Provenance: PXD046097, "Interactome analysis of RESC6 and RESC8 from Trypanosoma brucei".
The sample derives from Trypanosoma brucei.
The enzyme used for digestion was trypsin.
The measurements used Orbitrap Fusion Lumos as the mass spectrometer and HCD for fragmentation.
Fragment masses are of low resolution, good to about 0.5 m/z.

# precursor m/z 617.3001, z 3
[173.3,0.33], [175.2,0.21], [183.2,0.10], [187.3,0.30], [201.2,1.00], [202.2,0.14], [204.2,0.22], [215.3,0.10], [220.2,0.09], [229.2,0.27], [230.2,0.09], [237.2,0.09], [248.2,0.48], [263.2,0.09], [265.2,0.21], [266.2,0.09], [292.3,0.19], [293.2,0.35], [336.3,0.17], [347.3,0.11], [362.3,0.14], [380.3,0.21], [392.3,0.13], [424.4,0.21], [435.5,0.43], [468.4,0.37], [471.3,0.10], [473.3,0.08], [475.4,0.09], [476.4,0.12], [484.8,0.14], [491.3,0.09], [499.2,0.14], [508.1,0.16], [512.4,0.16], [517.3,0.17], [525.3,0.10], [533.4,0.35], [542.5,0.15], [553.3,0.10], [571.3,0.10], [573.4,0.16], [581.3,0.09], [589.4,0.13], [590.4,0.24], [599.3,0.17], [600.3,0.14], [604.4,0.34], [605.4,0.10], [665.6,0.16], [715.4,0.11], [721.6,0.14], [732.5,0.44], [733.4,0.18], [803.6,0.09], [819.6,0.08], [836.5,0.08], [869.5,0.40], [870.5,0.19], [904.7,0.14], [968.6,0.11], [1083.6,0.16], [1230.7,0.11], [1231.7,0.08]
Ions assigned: a2 = 201.2; y7 = 732.5; y8++ = 435.5; y8 = 869.5; y10-H2O++ = 533.4; y6 = 604.4; b2 = 229.2; y1 = 175.2; y8 isotope = 870.5; y7 isotope = 733.4; y5 = 517.3; y10 = 1083.6; y12++ = 665.6; y10++ = 542.5; y9++ = 484.8; y10+++ = 362.3; b3 = 392.3; y9 = 968.6; y11 = 1230.7; y7-NH3 or b13-H2O++ = 715.4; y6 isotope = 605.4; b8++ = 491.3; y11 isotope = 1231.7
First choice: DLYEVFDVHQSGGVER [secure]
Modified residues: none
Precursor error: +7.7 ppm